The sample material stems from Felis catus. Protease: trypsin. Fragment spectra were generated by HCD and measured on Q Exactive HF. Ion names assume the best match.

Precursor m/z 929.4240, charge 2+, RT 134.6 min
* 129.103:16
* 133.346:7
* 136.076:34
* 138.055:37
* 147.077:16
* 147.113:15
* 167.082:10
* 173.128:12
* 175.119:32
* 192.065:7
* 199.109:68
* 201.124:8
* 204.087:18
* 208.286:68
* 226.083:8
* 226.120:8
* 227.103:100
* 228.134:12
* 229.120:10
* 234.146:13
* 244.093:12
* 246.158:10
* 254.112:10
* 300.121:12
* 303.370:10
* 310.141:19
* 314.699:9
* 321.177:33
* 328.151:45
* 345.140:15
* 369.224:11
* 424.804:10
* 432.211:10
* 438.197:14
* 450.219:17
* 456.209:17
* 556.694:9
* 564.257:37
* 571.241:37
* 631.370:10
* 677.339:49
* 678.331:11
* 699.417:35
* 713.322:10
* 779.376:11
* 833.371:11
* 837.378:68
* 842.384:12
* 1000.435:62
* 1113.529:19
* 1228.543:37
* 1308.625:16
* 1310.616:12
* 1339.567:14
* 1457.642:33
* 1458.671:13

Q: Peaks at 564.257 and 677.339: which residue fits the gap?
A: For a gap of 113.082, the match is leucine or isoleucine (L/I), with residue mass 113.084.

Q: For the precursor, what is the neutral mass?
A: It comes to 1856.833 Da, via (m/z − 1.00728) × 2.

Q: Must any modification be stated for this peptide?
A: Yes, it bears carbamidomethylation on C10.

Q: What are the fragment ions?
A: y1 147.113 | y2 234.146 | y3 321.177 | y4 450.219 | y5 564.257 | y6 677.339 | y7 837.378 | y8 1000.435 | y9 1113.529 | y10 1228.543 | y12 1457.642 | y14++ 842.384 | y1-H2O 129.103 | y4-H2O 432.211 | y11-NH3 1339.567 | y14-H2O++ 833.371 | b3-H2O 254.112 | a2 147.077 | int PET-H2O 310.141 | int PET 328.151 | int TQD 345.140 | int PETQ 456.209 | immonium Y 136.076

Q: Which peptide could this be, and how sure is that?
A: SSPETQDLYC[Carbamidomethyl]LNESSK
P(correct): 0.99

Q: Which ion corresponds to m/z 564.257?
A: mz=564.257; ion=y5; description=the last 5 residues (NESSK), charge 1+

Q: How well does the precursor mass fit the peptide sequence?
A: The m/z calculates to 929.4122, so the error is +12.7 ppm.

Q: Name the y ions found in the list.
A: y1, y2, y3, y4, y5, y6, y7, y8, y9, y10, y12 and y14.